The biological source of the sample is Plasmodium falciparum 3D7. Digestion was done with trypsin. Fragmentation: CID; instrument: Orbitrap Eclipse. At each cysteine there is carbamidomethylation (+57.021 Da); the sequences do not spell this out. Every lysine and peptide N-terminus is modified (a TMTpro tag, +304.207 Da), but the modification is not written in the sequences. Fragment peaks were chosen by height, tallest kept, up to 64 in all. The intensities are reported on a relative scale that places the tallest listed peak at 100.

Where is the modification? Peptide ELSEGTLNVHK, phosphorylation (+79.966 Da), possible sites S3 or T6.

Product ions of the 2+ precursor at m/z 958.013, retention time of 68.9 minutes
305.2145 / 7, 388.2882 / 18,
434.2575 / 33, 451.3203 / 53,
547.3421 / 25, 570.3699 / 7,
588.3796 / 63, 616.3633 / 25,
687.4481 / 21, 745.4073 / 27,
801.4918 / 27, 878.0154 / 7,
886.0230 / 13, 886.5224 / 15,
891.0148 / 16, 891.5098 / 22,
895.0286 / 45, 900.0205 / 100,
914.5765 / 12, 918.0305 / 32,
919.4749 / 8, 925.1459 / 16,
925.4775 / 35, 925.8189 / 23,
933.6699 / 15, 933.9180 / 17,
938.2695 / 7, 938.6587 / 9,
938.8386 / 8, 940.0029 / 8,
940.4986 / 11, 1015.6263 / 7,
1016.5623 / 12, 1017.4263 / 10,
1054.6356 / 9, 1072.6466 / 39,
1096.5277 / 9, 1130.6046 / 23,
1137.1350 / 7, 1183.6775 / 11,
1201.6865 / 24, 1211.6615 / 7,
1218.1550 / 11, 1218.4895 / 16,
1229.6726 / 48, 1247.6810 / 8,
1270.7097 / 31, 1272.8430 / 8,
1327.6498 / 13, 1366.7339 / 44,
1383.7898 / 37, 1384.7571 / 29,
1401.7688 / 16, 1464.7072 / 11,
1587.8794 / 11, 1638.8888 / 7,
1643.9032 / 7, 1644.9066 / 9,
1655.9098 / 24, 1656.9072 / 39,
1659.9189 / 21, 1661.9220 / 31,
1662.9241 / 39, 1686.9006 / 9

y6 at 1015.6263, y7 at 1072.6466 and y8 at 1201.6865 can be explained by S3 but not by T6. Site = S3; peptide = ELS(ph)EGTLNVHK.

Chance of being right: 99%
Explained peaks:
305.2145 → intact tag
434.2575 → b1
451.3203 → y1
547.3421 → b2
570.3699 → y2-H2O
588.3796 → y2
616.3633 → b3-H3PO4
687.4481 → y3
745.4073 → b4-H3PO4
801.4918 → y4
914.5765 → y5
1015.6263 → y6
1016.5623 → b7-H3PO4
1054.6356 → y7-H2O
1072.6466 → y7
1096.5277 → b7-H2O
1130.6046 → b8-H3PO4
1183.6775 → y8-H2O
1201.6865 → y8
1229.6726 → b9-H3PO4
1270.7097 → y9-H3PO4
1327.6498 → b9
1366.7339 → b10-H3PO4
1383.7898 → y10-H3PO4
1464.7072 → b10